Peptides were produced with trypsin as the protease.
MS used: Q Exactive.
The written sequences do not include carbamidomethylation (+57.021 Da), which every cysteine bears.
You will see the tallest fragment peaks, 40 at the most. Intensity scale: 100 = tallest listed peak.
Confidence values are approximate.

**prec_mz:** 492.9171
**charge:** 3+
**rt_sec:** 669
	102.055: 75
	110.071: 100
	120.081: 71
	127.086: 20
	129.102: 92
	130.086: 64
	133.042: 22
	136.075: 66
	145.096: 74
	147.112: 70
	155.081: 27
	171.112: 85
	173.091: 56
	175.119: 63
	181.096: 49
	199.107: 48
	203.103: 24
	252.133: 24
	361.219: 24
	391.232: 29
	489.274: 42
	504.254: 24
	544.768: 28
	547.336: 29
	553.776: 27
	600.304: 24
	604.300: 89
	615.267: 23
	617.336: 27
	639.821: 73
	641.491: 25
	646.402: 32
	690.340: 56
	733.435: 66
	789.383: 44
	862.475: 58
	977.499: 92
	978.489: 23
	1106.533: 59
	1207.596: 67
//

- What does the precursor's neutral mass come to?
  The calculation (m/z − 1.00728) × 3 returns 1475.729 Da.

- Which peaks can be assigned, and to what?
  y1 +K	147.112
y3 +PF	391.232
y4 +R	547.336
y5 +V	646.402
y6 +S	733.435
y7 +E	862.475
y8 +D	977.499
y9 +E	1106.533
y9 2+	553.776
y10 +T	1207.596
y10 2+	604.300
y11 2+ +A	639.821
y12 2+ +T	690.340
b2 +PT	199.107
b6	615.267
y1-H2O	129.102
y1-NH3	130.086
y9-H2O 2+	544.768
b2-H2O	181.096
b3-H2O	252.133
a2	171.112
int(TA-CO)	145.096
int(TA-H2O)	155.081
int(TA)	173.091
imm E	102.055
imm F	120.081

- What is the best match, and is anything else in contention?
  PTATEDESVRPFK [0.99]